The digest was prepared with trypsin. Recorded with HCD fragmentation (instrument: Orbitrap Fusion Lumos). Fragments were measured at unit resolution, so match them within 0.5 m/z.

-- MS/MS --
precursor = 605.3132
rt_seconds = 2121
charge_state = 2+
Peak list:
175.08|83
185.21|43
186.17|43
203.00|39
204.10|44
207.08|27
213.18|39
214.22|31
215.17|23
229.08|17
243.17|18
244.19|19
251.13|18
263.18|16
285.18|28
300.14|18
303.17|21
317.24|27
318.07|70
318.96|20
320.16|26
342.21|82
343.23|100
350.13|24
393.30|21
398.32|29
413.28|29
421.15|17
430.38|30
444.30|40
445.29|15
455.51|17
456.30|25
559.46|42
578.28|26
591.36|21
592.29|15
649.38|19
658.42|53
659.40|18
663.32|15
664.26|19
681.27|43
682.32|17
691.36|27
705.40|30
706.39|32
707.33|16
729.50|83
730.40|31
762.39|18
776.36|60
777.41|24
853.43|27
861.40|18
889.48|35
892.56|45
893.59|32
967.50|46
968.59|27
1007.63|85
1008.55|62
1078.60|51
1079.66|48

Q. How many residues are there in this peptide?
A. Peptide length = 11 residues.

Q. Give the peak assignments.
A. 204.10 y2, 317.24 y3, 430.38 y4, 559.46 y5, 658.42 y6, 729.50 y7, 892.56 y8, 1007.63 y9, 1078.60 y10, 203.00 b2, 318.07 b3, 413.28 y4-NH3, 762.39 b7-H2O, 175.08 a2, 300.14 b3-H2O or y3-NH3, 659.40 y6 isotope, 730.40 y7 isotope, 893.59 y8 isotope, 1008.55 y9 isotope

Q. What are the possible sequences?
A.
* MADYAVELIGK (confident, 99%)

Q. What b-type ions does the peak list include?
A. b2 and b3.